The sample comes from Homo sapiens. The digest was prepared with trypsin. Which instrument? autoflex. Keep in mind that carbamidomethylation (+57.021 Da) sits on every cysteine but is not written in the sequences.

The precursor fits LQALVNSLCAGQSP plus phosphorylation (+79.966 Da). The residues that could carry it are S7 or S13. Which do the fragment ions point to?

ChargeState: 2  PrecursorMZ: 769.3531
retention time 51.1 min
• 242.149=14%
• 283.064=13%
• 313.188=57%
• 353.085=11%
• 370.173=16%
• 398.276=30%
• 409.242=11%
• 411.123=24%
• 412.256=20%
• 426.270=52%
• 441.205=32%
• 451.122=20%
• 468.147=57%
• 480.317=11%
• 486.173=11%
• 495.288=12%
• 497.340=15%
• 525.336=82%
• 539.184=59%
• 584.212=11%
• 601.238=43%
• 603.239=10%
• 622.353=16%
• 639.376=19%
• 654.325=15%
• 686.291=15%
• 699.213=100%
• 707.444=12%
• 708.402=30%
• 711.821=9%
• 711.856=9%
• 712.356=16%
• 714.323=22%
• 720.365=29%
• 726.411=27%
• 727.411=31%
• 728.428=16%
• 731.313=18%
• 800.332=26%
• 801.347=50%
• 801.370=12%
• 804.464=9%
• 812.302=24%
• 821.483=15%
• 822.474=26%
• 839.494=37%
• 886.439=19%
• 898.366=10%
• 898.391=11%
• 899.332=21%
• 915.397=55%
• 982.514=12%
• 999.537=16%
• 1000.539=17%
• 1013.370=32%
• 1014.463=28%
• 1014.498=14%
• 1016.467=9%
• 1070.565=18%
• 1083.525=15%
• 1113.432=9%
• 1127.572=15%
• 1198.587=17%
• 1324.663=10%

So it is S13: LQALVNSLCAGQS(+79.97)P. The assignment to S13 agrees with y4 at 468.147, y5 at 539.184 and y6 at 699.213, while the assignment to S7 does not.

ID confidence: confident, 99%
Fragment ions: {"y2": 283.064, "y3": 411.123, "y4": 468.147, "y5": 539.184, "y6": 699.213, "y7": 812.302, "y8": 899.332, "y9": 1013.370, "b2": 242.149, "b3": 313.188, "b4": 426.270, "b5": 525.336, "b6": 639.376, "b7": 726.411, "b8": 839.494, "b9": 999.537, "b10": 1070.565, "b11": 1127.572, "y4-H3PO4": 370.173, "y4-NH3": 451.122, "y5-H3PO4": 441.205, "y6-H3PO4": 601.238, "y7-H3PO4": 714.323, "y8-H3PO4": 801.347, "y9-H3PO4": 915.397, "y10-H3PO4": 1014.463, "y12-H3PO4": 1198.587, "b4-NH3": 409.242, "b6-NH3": 622.353, "b7-H2O": 708.402, "b8-H2O": 821.483, "b8-NH3": 822.474, "b9-NH3": 982.514, "b13-H3PO4": 1324.663, "a4": 398.276, "a5": 497.340, "p-H3PO4(2+)": 720.365, "int. GQS(+79.97)": 353.085, "int. QALV": 412.256, "b9 M+1": 1000.539}